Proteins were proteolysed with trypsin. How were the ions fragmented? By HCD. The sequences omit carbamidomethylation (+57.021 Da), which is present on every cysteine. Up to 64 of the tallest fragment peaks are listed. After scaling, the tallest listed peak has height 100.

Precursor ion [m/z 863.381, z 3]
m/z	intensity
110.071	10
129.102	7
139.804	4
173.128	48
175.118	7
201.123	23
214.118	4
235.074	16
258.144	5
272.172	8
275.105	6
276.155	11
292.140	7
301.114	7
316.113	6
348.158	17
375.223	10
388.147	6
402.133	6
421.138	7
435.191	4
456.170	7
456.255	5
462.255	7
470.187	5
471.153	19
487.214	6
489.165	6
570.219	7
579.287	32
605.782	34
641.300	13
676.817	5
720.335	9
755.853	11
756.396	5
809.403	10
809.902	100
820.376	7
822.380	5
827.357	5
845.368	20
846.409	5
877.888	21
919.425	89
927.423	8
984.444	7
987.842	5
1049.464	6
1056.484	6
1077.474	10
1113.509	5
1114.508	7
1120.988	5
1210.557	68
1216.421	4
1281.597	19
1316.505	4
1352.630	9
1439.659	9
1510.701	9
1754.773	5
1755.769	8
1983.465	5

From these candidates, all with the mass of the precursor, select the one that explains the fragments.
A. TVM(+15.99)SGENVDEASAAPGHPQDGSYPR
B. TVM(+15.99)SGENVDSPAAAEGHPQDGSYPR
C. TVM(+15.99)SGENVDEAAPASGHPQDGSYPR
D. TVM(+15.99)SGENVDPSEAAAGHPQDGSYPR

(A)
Count of matched b and y ions: 26 for A, 17 for B, 21 for C and 17 for D.

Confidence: very high, 99%
Identified fragments:
immonium H 110.07
a(2) 173.13
y(1) 175.12
b(2) 201.12
internal-NV 214.12
internal-M(+15.99)S 235.07
y(2) 272.17
internal-PGH 292.14
internal-GEN 301.11
internal-DEA 316.11
b(3) 348.16
internal-SGEN 388.15
internal-M(+15.99)SGE 421.14
b(4) 435.19
y(5) 579.29
y(11)²⁺ 605.78
y(12)²⁺ 641.30
y(13)²⁺ 676.82
y(14)²⁺ 720.34
y(15)²⁺ 755.85
y(16)²⁺ 820.38
y(7) 822.38
y(17)²⁺ 877.89
y(8) 919.43
y(18)²⁺ 927.42
y(19)²⁺ 984.44
y(9) 1056.48
y(10) 1113.51
y(10) M+1 1114.51
y(22)²⁺ 1120.99
y(11) 1210.56
y(12) 1281.60
y(13) 1352.63
y(14) 1439.66
y(15) 1510.70
y(17) 1754.77
y(17) M+1 1755.77